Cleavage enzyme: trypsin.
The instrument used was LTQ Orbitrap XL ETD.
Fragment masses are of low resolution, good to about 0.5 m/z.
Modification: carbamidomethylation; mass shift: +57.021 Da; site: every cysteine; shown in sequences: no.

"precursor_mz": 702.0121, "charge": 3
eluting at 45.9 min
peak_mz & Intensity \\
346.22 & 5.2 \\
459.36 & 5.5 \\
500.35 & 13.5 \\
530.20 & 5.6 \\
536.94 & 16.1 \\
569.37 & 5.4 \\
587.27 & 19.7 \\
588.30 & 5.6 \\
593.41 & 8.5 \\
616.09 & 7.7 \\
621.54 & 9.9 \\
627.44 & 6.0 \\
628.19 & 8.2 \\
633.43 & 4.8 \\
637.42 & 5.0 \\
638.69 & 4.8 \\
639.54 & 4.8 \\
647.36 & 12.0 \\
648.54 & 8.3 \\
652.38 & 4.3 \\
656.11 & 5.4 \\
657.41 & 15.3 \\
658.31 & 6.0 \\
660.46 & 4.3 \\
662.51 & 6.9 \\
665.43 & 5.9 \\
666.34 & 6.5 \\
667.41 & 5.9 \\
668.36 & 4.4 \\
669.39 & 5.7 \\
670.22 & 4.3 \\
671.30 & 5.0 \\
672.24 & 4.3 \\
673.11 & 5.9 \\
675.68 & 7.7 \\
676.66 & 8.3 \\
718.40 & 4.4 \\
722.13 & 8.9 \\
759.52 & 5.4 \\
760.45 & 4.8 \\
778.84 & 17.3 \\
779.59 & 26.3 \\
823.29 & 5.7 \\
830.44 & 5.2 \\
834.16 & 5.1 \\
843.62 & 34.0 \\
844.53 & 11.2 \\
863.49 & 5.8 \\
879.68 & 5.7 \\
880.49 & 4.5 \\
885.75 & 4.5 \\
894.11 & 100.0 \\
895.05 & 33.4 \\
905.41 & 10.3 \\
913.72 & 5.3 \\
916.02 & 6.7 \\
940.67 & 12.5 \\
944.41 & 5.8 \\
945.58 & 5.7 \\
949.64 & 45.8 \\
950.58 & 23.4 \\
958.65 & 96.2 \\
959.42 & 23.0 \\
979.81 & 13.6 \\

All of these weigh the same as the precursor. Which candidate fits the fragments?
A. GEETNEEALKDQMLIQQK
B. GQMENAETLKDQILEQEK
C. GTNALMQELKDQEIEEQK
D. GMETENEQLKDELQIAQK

Option: D; peptide: GMETENEQLKDELQIAQK.

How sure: 0.99
Peak labels: [(346.22, "y3"), (459.36, "y4"), (530.20, "b5-H2O"), (536.94, "y9(2+)"), (587.27, "y5"), (588.30, "y5 13C"), (593.41, "y10(2+)"), (657.41, "y11(2+)"), (722.13, "y12(2+)"), (759.52, "b13(2+)"), (778.84, "y13(2+)"), (843.62, "y14(2+)"), (894.11, "y15(2+)"), (944.41, "y8"), (949.64, "y16-H2O(2+)"), (958.65, "y16(2+)"), (979.81, "b17(2+)")]